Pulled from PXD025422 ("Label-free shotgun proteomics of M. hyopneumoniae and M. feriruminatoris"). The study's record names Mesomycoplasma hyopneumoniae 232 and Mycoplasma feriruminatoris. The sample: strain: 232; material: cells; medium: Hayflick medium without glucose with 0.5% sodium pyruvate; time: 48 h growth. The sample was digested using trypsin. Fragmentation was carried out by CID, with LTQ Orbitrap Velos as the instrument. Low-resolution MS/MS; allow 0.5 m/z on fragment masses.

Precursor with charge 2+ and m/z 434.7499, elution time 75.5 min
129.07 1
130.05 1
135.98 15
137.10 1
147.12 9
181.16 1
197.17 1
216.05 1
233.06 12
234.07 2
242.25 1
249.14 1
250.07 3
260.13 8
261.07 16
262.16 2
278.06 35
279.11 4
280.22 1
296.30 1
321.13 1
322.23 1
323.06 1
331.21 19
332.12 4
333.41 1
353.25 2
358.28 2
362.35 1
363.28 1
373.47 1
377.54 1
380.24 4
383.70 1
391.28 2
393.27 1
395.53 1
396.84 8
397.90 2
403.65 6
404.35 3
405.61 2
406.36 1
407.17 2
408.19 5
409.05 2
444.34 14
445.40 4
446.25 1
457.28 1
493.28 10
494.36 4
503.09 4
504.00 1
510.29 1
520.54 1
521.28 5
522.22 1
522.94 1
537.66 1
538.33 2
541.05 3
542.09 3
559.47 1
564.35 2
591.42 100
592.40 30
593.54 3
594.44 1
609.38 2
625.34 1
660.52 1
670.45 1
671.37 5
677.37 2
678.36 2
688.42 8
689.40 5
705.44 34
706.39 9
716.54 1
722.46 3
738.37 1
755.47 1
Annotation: 147.12 is y(1); 331.21 is y(3); 444.34 is y(4); 591.42 is y(5); 705.44 is y(6); 278.06 is b(2); 609.38 is b(5); 722.46 is b(6); 688.42 is y(6)-NH3; 261.07 is b(2)-NH3; 408.19 is b(3)-NH3; 521.28 is b(4)-NH3; 250.07 is a(2); 260.13 is b(2)-H2O or y(2); 409.05 is b(3)-NH3 13C; 445.40 is y(4) 13C; 522.22 is b(4)-NH3 13C; 592.40 is y(5) 13C; 689.40 is y(6)-NH3 13C; 706.39 is y(6) 13C
Leading candidate: YNFLALK
Match confidence: almost certain
Other candidates: none in contention
Modified residues: none
Formula: C43H65N9O10
Precursor mass error: -0.2 ppm
Share of listed intensity explained: 67%
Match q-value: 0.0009
Protein: DNA polymerase III subunit gamma/tau (dnaX, Q601S8)
Residues: 179-185
Taxon: Mesomycoplasma hyopneumoniae
Neutral mass: 867.485 Da
Order not fixed by the main ion series: none